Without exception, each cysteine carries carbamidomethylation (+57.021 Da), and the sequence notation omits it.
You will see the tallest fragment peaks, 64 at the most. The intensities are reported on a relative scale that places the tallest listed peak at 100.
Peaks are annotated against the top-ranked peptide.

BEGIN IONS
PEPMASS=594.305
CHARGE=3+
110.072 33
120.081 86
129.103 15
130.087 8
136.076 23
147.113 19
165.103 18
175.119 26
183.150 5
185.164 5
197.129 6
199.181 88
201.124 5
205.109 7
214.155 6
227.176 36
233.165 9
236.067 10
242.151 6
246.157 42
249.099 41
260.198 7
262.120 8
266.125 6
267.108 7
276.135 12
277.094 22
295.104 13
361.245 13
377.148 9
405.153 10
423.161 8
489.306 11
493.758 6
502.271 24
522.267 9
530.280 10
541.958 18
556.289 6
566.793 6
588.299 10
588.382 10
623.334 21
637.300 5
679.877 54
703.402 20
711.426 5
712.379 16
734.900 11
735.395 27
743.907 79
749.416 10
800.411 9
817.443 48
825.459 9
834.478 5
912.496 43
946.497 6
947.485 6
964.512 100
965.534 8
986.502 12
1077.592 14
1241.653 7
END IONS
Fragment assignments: 175.119 is y1 +R, 246.157 is y2 +A, 522.267 is y4 +FE, 637.300 is y5 +D, 502.271 is y8²⁺ +PIR, 566.793 is y9²⁺ +E, 623.334 is y10²⁺ +L, 679.877 is y11²⁺ +L, 743.907 is y12²⁺ +Q, 541.958 is y13³⁺ +H, 295.104 is b2 +[+42.0106]-DH, 423.161 is b3 +Q, 986.502 is y8-NH3, 493.758 is y8-NH3²⁺, 734.900 is y12-H2O²⁺, 735.395 is y12-NH3²⁺, 277.094 is b2-H2O, 405.153 is b3-H2O, 267.108 is a2, 588.299 is parent-H2O³⁺, 199.181 is internal LL-CO, 214.155 is internal QL-CO, 227.176 is internal LL, 242.151 is internal QL, 266.125 is internal HQ, 110.072 is imm H, 120.081 is imm F
Suggested sequence: [+42.0106]-DHQLLEPIRDFEAR (moderate)
Precursor neutral mass: 1779.893 Da

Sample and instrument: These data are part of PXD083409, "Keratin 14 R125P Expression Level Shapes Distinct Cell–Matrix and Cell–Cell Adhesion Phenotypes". The sample comes from Homo sapiens. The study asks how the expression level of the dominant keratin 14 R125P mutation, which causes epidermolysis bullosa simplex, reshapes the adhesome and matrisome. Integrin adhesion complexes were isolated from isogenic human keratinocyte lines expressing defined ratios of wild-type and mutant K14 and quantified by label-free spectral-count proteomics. Cells grown 72 h, crosslinked with DTBP, lysed in RIPA, cell bodies washed off, adhesion complexes scraped, acetone-precipitated, in-gel trypsin digested; nanoLC-MS/MS (UltiMate 3000, Q Exactive HF, 60 min gradient), Mascot/Scaffold spectral counting. Conditions of this sample: material: integrin adhesion complexes from keratinocytes; time: 72 h culture; extract: DTBP-crosslinked integrin adhesion complex isolation, in-gel trypsin digestion. Enzyme: trypsin. Measured on Q Exactive HF.